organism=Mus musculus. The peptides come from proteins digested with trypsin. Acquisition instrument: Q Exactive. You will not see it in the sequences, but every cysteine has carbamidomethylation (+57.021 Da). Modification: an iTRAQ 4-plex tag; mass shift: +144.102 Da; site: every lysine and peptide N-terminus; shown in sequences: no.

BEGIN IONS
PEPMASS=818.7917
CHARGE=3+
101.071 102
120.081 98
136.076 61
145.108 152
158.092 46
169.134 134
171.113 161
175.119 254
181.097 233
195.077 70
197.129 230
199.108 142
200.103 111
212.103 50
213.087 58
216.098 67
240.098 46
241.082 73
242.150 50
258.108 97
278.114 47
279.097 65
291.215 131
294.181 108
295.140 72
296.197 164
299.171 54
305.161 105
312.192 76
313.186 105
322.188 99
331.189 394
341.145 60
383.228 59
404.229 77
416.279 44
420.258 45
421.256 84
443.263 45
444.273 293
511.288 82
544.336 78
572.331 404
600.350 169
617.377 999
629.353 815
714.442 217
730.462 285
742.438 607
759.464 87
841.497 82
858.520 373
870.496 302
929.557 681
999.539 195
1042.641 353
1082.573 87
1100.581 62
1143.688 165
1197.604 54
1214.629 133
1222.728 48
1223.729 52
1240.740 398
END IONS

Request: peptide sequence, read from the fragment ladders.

Precursor at m/z 818.7917 and 3+, hence neutral mass 2453.353 Da.

The y series goes from the C-terminus, and its starting value is water plus a proton (19.018):
y1 175.119: +156.101 = R
y2 322.188: +147.069 = F
y3 421.256: +99.068 = V
y5 617.377: +196.121 = a gap that could be P + V
y6 730.462: +113.085 = L/I
y7 858.520: +128.058 = Q
y8 929.557: +71.037 = A
y9 1042.641: +113.084 = L/I
y10 1143.688: +101.047 = T
y11 1240.740: +97.052 = P
Last y ion to MH+: 1213.62 = a gap of unknown composition

In the b series, reading runs from the N-terminus and begins at a proton (1.007):
b1 331.189: +330.182 = W with the terminal +144.10
b2 444.273: +113.084 = L/I
b3 572.331: +128.058 = Q
b4 629.353: +57.022 = G
b5 742.438: +113.085 = L/I
b6 870.496: +128.058 = Q
b7 999.539: +129.043 = E
b8 1100.581: +101.042 = T
b9 1214.629: +114.048 = N

The steps fix WLQGLQETNPTLAQL[196.121 Da]VFR, where a mass stands for residues that they leave open. L is written for L/I.

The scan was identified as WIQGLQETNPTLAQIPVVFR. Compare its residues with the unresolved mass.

Gap 196.121 -> PV (196.121)
The peptide's calculated mass is 2453.355 Da.

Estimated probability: 0.99
Annotated peaks: y5 at 617.377; b4 at 629.353; y8 at 929.557; b5 at 742.438; b3 at 572.331; y11 at 1240.740; b1 at 331.189; y7 at 858.520; y9 at 1042.641; b6 at 870.496; b2 at 444.273; y6 at 730.462; y1 at 175.119; internal PT-H2O at 181.097; internal PV at 197.129; a5 at 714.442; b7 at 999.539; y5-NH3 at 600.350; y10 at 1143.688; internal PVV at 296.197; internal GL at 171.113; tag ion at 145.108; internal PT at 199.108; internal PV-CO at 169.134; b9 at 1214.629; internal AQ at 200.103; internal PTL-H2O at 294.181; internal LAQ at 313.186; y2-NH3 at 305.161; imm. Q at 101.071; y2 at 322.188; imm. F at 120.081; internal QE at 258.108; b8-H2O at 1082.573; y3 at 421.256; y7-NH3 at 841.497; internal PTLAQ at 511.288; a3 at 544.336; y3-NH3 at 404.229; internal PTL at 312.192; internal TN at 216.098; b8 at 1100.581; internal PTLA at 383.228; internal IQG at 299.171; b9-NH3 at 1197.604; y11-H2O isotope at 1223.729; internal IQ at 242.150; internal NP at 212.103; y11-H2O at 1222.728; y1-NH3 at 158.092; internal QE-H2O at 240.098; internal PVVF at 443.263; a2 at 416.279